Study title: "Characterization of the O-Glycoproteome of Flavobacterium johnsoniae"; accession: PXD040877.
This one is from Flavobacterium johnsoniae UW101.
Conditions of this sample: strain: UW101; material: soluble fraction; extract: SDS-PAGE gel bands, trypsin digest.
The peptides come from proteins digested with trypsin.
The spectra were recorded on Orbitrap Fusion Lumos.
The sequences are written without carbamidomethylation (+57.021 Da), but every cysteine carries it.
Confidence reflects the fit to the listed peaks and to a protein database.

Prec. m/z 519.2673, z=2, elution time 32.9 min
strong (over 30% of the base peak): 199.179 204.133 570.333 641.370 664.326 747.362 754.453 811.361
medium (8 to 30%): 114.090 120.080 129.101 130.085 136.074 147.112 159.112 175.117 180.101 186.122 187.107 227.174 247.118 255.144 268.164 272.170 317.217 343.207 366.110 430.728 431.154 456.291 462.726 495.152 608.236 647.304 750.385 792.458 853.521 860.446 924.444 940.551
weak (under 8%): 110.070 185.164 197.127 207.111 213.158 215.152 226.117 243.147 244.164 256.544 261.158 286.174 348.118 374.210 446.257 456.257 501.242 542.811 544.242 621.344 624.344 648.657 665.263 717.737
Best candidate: LLM(+15.99)W(+31.99)EIGK
Match confidence: high, 90%
Modified residues: oxidation on M3 and dioxidation on W4
Theoretical neutral mass: 1036.5263 Da
Precursor error: -6.0 ppm
Protein match: Aldehyde dehydrogenase (Fjoh_4869, A5FA99)
Observed mass: 1036.520 Da
Peaks accounted for: y(1)-H2O = 129.101 | y(1)-NH3 = 130.085 | y(1) = 147.112 | y(2)-H2O = 186.122 | y(2)-NH3 = 187.107 | a(2) = 199.179 | y(2) = 204.133 | b(2) = 227.174 | y(3) = 317.217 | b(3) = 374.210 | y(7)-CH4SO^2+ = 430.728 | y(4) = 446.257 | y(7)^2+ = 462.726 | int M(+15.99)W(+31.99)E = 495.152 | int LM(+15.99)W(+31.99)E = 608.236 | y(5)-NH3 = 647.304 | y(5) = 664.326 | y(6)-CH4SO = 747.362 | y(6) = 811.361 | y(7)-CH4SO = 860.446 | y(7) = 924.444